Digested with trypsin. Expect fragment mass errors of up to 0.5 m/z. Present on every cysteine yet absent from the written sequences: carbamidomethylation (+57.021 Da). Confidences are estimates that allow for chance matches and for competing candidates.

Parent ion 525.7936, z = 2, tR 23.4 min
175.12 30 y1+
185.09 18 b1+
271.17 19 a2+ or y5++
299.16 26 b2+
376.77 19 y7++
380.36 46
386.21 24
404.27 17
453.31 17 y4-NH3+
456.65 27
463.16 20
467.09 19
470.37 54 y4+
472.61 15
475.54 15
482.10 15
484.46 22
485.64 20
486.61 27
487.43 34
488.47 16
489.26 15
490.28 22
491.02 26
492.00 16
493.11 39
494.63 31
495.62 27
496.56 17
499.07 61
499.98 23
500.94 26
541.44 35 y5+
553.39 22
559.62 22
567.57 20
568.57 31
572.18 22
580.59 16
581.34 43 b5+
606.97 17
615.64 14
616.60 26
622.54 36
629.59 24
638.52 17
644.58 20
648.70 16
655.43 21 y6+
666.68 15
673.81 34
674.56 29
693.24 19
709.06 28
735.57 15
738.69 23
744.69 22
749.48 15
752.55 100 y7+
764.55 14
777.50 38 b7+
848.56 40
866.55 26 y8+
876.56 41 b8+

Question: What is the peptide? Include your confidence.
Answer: [+27.9949]-RNPNAPVVR
Conf.: good, 85%
Other contenders: none close

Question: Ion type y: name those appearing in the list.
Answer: y1, y4, y5, y6, y7 and y8.

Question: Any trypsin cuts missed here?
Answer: Missed cleavage count: 1; located after R1.

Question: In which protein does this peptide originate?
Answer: Pleckstrin homology domain containing, family A member 5 (Plekha5, E9Q6H8, Mus musculus), residues 165 to 173 (not unique: other genes encoding it, 2).

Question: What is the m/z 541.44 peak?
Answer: That's y5+ at m/z 541.44, in other words the last 5 residues (APVVR), charge 1+.